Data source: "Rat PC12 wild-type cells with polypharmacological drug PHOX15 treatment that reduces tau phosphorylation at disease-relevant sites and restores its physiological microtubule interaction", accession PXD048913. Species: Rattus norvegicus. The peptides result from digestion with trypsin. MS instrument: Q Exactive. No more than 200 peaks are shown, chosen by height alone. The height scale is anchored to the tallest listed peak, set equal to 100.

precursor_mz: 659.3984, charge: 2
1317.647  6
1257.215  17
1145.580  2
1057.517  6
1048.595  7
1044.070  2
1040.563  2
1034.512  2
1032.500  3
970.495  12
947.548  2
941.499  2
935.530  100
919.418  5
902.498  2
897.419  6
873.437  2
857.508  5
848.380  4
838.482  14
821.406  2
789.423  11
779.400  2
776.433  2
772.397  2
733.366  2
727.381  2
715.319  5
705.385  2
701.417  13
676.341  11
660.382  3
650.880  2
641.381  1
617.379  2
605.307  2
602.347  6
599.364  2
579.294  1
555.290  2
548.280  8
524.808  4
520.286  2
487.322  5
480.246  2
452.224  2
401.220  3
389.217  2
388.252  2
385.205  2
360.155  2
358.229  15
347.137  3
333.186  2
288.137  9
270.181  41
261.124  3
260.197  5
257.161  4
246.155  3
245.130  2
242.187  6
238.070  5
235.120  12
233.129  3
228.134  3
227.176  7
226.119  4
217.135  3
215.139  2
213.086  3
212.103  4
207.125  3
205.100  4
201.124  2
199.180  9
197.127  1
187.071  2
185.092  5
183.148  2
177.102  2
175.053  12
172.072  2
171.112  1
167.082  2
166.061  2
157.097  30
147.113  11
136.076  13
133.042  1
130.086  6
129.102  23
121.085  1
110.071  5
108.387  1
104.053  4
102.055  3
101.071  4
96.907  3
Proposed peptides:
1. [Carbamyl]-LILPHVDVQLK 90%
Modified residues: carbamylation on the N-terminus | Chemical formula: C61H104N16O16 | Calculated mass: 1316.7816 Da | Order not fixed by the main ion series: none
Labelled peaks:
101.07 → immonium Q
110.07 → immonium H
129.10 → a1
130.09 → y1-NH3
147.11 → y1
157.10 → b1
199.18 → internal-IL-CO
207.13 → internal-PH-CO
227.18 → internal-IL
228.13 → internal-VQ
235.12 → internal-PH
242.19 → a2
260.20 → y2
270.18 → b2
388.25 → y3
487.32 → y4
524.81 → y9++
548.28 → internal-PHVDV
599.36 → b5-H2O
602.35 → y5
617.38 → b5
650.88 → parent-NH3++
676.34 → internal-PHVDVQ
701.42 → y6
838.48 → y7
935.53 → y8
1048.60 → y9